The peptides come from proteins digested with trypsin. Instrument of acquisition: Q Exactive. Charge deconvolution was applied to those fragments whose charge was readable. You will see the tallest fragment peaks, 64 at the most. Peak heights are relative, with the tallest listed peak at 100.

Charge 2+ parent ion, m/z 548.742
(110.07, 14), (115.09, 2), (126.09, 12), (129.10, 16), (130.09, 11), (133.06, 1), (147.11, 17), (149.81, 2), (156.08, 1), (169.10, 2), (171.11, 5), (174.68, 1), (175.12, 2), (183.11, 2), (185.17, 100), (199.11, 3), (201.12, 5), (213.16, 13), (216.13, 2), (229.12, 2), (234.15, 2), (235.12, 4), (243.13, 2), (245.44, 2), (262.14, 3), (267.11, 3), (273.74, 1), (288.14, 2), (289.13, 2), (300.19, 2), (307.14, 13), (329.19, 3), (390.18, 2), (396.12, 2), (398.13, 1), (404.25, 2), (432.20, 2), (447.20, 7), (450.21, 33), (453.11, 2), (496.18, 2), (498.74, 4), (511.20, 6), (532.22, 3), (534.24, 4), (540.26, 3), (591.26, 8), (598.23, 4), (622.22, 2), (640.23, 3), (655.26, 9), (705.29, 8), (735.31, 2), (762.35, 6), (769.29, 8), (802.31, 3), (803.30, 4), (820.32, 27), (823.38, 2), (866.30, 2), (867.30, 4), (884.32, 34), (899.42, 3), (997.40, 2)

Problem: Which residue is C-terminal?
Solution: K, lysine.

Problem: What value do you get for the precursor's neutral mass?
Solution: 1095.469 Da, i.e. (m/z − 1.00728) × 2.

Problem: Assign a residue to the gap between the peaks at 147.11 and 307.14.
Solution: The two peaks differ by 160.03; this matches cysteine (C) with carbamidomethylation, residue mass 160.03.

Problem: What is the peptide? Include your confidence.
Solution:
1. VIDNGSGM[+15.9949]C[+57.0215]K (confidence 99%)

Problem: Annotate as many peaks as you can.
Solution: 129.10 y1-H2O; 130.09 y1-NH3; 147.11 y1; 185.17 a2; 201.12 int(ID-CO); 213.16 b2; 229.12 int(ID); 289.13 y2-H2O; 300.19 a3; 307.14 y2; 447.20 y4-CH4SO; 511.20 y4; 598.23 y5; 655.26 y6; 769.29 y7; 820.32 y8-CH4SO; 866.30 y8-H2O; 867.30 y8-NH3; 884.32 y8; 997.40 y9

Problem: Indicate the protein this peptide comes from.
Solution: Actin (DASC09_057600, A0AAV5QV75, Saccharomycopsis crataegensis), residues 10 to 19.

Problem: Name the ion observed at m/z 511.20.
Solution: It is y4 at m/z 511.20: the last 4 residues (GMCK), charge 1+.

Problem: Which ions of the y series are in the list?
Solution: y1, y2, y4, y5, y6, y7, y8 and y9.